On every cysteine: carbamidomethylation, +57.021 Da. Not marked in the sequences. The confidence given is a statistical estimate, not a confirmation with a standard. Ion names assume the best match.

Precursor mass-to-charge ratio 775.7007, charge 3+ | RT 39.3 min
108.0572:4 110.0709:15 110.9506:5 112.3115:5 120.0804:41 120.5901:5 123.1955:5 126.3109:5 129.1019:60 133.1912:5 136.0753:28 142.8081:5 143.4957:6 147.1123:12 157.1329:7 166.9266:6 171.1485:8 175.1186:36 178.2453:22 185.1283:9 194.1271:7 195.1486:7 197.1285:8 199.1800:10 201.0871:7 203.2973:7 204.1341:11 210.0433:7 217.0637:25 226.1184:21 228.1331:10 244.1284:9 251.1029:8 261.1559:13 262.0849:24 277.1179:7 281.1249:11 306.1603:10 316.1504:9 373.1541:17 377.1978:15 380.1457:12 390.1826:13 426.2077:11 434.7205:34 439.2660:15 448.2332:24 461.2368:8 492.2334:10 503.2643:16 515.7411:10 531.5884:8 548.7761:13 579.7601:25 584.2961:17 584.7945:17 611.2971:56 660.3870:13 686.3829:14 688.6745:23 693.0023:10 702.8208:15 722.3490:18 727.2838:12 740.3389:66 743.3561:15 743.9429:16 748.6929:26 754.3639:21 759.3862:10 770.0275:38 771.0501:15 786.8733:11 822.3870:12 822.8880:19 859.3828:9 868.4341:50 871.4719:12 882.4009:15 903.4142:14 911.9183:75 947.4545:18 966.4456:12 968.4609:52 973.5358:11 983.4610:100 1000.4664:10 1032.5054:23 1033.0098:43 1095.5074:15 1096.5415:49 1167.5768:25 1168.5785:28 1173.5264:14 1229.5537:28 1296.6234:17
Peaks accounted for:
120.08 → immonium F
136.08 → immonium Y
157.13 → int. AL-CO
175.12 → y1
185.13 → int. AL
201.09 → int. AE
244.13 → int. DK
277.12 → int. EF
306.16 → y2
377.20 → y3
426.21 → y7-NH3++
434.72 → y7++
448.23 → y4
461.24 → int. FEAL
492.23 → y8++
548.78 → y9++
579.76 → b9++
584.30 → y10++
584.79 → y10++ isotope
611.30 → y5
722.35 → y12++
740.34 → y6
770.03 → p-NH3+++
786.87 → y13++
822.39 → y14++
822.89 → y14++ isotope
868.43 → y7
882.40 → b7
983.46 → y8
1096.54 → y9
1167.58 → y10
1168.58 → y10 isotope
1229.55 → b10
1296.62 → y11
Peptide: M(+31.99)NKIYAEFEALDKEYAAMR (prob. 85%)
Elemental formula: C102H157N25O33S2 | Calculated mass: 2324.0817 Da | Precursor mass error: -0.6 ppm | Explained intensity: 48% | Measured neutral mass: 2324.080 Da

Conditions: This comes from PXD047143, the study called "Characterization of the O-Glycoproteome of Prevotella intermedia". Origin (species): Prevotella intermedia ATCC 25611 = DSM 20706. enzyme=trypsin. The mass spectrometer was Orbitrap Fusion Lumos.